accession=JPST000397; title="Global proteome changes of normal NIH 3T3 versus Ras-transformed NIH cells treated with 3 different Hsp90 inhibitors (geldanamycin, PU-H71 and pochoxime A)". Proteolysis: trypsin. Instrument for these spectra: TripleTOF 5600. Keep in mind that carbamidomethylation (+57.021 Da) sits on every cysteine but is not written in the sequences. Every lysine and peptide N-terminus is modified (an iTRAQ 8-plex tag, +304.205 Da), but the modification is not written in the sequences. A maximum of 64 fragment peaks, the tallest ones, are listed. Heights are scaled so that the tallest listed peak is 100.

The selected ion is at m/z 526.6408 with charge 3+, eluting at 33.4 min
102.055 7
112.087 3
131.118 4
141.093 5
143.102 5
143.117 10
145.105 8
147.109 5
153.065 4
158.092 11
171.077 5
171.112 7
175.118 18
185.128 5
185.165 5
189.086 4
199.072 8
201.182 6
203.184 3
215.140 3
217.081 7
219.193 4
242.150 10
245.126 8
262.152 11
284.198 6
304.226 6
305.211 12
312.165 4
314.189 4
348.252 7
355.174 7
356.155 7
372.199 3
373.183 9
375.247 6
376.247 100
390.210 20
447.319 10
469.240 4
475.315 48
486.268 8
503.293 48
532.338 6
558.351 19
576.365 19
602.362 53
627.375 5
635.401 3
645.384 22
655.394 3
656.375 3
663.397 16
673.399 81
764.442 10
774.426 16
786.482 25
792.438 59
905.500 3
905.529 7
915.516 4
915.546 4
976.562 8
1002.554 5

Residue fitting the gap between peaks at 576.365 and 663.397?
The gap equals 87.032 and corresponds to serine (S), which has a residue mass of 87.032.

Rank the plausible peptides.
AVTSEIAVLQSR - confident

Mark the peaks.
376.25 is b1; 673.40 is y6; 792.44 is b5; 602.36 is y5; 475.32 is b2; 503.29 is y4; 786.48 is y7; 645.38 is b4-H2O; 390.21 is y3; 558.35 is b3-H2O; 576.37 is b3; 175.12 is y1; 663.40 is b4; 774.43 is b5-H2O; 305.21 is intact tag; 262.15 is y2; 158.09 is y1-NH3; 242.15 is int(LQ); 447.32 is a2; 764.44 is a5; 143.12 is int(AV-CO); 373.18 is y3-NH3; 486.27 is y4-NH3; 245.13 is y2-NH3; 976.56 is b7; 199.07 is int(SE-H2O); 217.08 is int(SE); 102.06 is imm(E); 348.25 is a1; 171.11 is int(AV); 905.53 is b6; 284.20 is int(IAV); 1002.55 is y9; 171.08 is int(TS-H2O); 185.13 is int(IA); 915.52 is y8; 189.09 is int(TS); 635.40 is a4; 655.39 is y6-H2O; 372.20 is y3-H2O; 656.38 is y6-NH3; 112.09 is imm(R-NH3)

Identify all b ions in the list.
b1, b2, b3, b4, b5, b6 and b7.

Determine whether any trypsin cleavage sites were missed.
It has none.

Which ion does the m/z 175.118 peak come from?
At m/z 175.118 the ion is y1, which denotes the last residue (R), charge 1+.